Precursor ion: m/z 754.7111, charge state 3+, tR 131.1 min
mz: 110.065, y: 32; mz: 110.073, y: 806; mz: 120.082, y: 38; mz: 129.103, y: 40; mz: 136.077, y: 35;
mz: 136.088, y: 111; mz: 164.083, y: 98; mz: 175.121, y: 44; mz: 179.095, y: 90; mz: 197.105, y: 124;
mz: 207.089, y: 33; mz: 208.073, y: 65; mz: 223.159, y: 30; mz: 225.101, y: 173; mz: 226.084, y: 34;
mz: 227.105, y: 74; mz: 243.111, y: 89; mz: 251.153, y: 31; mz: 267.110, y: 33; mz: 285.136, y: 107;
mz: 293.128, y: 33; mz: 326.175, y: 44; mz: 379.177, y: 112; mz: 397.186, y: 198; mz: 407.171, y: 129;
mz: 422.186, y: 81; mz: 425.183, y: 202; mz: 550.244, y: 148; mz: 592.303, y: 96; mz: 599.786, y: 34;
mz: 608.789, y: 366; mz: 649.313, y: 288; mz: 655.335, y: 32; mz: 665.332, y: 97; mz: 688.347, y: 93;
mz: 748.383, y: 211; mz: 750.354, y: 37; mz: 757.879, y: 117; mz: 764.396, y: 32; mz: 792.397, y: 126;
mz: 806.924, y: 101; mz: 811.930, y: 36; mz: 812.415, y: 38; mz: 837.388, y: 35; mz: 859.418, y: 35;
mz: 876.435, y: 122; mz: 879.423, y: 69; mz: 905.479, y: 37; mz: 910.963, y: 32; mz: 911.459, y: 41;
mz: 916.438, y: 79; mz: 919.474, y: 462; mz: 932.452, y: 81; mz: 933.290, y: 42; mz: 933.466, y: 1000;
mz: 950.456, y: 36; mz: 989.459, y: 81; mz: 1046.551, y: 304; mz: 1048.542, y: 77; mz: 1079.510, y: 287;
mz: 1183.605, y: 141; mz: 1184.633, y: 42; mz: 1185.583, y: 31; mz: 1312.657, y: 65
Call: unassigned

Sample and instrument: The sample was obtained from Homo sapiens. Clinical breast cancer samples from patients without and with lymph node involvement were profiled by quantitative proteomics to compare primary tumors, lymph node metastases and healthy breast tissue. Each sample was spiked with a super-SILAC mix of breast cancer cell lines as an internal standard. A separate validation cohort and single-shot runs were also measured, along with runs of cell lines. Protease: trypsin. Fragmented by HCD.